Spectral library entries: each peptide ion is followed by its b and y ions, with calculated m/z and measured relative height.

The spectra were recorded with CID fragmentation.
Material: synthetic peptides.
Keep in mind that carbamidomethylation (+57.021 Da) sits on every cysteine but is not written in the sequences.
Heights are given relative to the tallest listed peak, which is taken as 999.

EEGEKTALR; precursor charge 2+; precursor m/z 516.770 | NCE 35
175.119 220 y1
259.092 204 b2
287.129 38 b5^2
288.203 70 y2
294.695 49 y5^2
316.114 32 b3
337.653 27 b6^2
359.216 151 y6^2
359.240 151 y3
373.172 63 b7^2
387.727 459 y7^2
445.157 82 b4
452.248 330 y8^2
460.288 999 y4
573.251 63 b5
588.383 176 y5
674.299 109 b6
717.425 28 y6
745.336 39 b7
774.447 153 y7
858.420 209 b8
903.489 76 y8

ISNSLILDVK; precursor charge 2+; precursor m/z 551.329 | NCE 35
201.123 308 b2
246.181 393 y2
294.192 114 y5^2
315.166 98 b3
361.208 460 y3
394.250 70 y7^2
402.198 245 b4
451.271 206 y8^2
474.292 544 y4
515.282 523 b5
587.376 999 y5
628.366 199 b6
700.460 539 y6
741.451 135 b7
787.492 318 y7
856.477 407 b8
901.535 959 y8
955.546 227 b9
988.567 378 y9

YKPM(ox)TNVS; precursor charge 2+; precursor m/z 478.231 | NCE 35
205.118 38 y2
292.166 528 b2
319.154 8 b5^2
319.161 8 y3
376.176 38 b6^2
396.700 1 y7^2
420.209 44 y4
425.710 705 b7^2
536.254 60 b4
567.244 5 y5
637.301 30 b5
664.297 999 y6
751.344 89 b6
792.392 18 y7
850.413 418 b7

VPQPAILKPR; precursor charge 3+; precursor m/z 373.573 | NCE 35
175.119 3 y1
197.128 45 b2
257.179 13 y4^2
272.172 24 y2
313.721 7 y5^2
325.187 8 b3
349.240 9 y6^2
397.766 184 y7^2
400.267 16 y3
422.240 1 b4
461.795 150 y8^2
472.800 1 b9^2
493.277 21 b5
510.322 999 y9^2
513.351 16 y4
606.361 9 b6
626.435 5 y5
697.472 1 y6
719.445 6 b7
794.525 44 y7

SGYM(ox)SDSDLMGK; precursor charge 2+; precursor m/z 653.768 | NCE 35
204.134 147 y2
308.124 213 b3
335.175 242 y3
383.176 4 y7^2
426.692 5 y8^2
448.259 183 y4
455.159 295 b4
500.210 167 y9^2
542.192 57 b5
563.286 89 y5
581.741 817 y10^2
610.252 76 y11^2
650.318 1 y6
657.218 7 b6
744.250 27 b7
765.345 272 y7
852.377 999 y8
859.277 90 b8
972.362 158 b9
999.412 530 y9
1103.402 283 b10
1160.423 43 b11
1162.475 22 y10
1219.497 2 y11

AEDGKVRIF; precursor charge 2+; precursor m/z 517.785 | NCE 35
166.086 57 y1
201.087 115 b2
251.119 2 b5^2
279.170 43 y2
316.114 88 b3
331.721 32 y5^2
360.232 332 y6^2
373.135 34 b4
378.704 225 b7^2
417.745 999 y7^2
435.246 567 b8^2
435.271 567 y3
482.267 132 y8^2
501.230 68 b5
534.340 425 y4
600.299 75 b6
662.435 70 y5
719.456 248 y6
756.400 55 b7
834.483 266 y7
869.484 41 b8
963.526 8 y8

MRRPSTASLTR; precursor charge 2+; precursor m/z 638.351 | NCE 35
274.164 7 y5^2
276.167 40 y2
288.149 205 b2
314.671 22 b5^2
324.687 13 y6^2
365.195 2 b6^2
368.203 28 y7^2
389.251 36 y3
400.713 54 b7^2
444.229 380 b8^2
444.250 380 b3
476.283 85 y4
494.780 680 y9^2
500.771 88 b9^2
541.303 23 b4
547.320 102 y5
551.295 288 b10^2
572.831 89 y10^2
628.335 73 b5
648.367 58 y6
729.382 21 b6
735.400 62 y7
800.420 37 b7
832.452 999 y8
887.452 28 b8
988.553 310 y9
1000.536 45 b9
1101.583 100 b10
1144.655 7 y10

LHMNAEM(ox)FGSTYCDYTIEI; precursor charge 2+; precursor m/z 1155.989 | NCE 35
374.229 82 y3
382.191 6 b3
475.276 137 y4
496.234 74 b4
524.223 6 b9^2
567.271 155 b5
618.263 19 b11^2
638.340 104 y5
696.313 282 b6
753.367 86 y6
843.349 395 b7
913.397 97 y7
918.855 159 b15^2
969.379 210 b16^2
990.417 744 b8
1025.921 999 b17^2
1047.439 518 b9
1076.460 603 y8
1099.447 130 y18^2
1134.471 595 b10
1177.508 167 y9
1235.518 324 b11
1264.540 106 y10
1321.562 237 y11
1398.582 410 b12
1468.630 220 y12
1558.612 154 b13
1615.666 98 y13
1673.639 162 b14
1744.708 47 y14
1815.745 40 y15
1836.703 239 b15
1937.750 104 b16

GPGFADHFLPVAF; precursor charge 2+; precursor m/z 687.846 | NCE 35
212.103 1 b3
237.123 54 y2
336.192 4 y3
359.171 4 b4
415.185 4 b8^2
430.208 4 b5
433.245 419 y4
471.727 4 b9^2
473.245 1 y8^2
508.764 1 y9^2
520.253 38 b10^2
545.235 11 b6
546.329 32 y5
569.788 274 b11^2
605.306 999 b12^2
610.809 2 y11^2
659.335 2 y12^2
682.294 1 b7
693.397 1 y6
829.363 32 b8
830.456 20 y7
942.447 831 b9
945.483 11 y8
1016.520 17 y9
1039.500 9 b10
1138.568 181 b11
1163.588 2 y10
1209.605 32 b12
1220.610 3 y11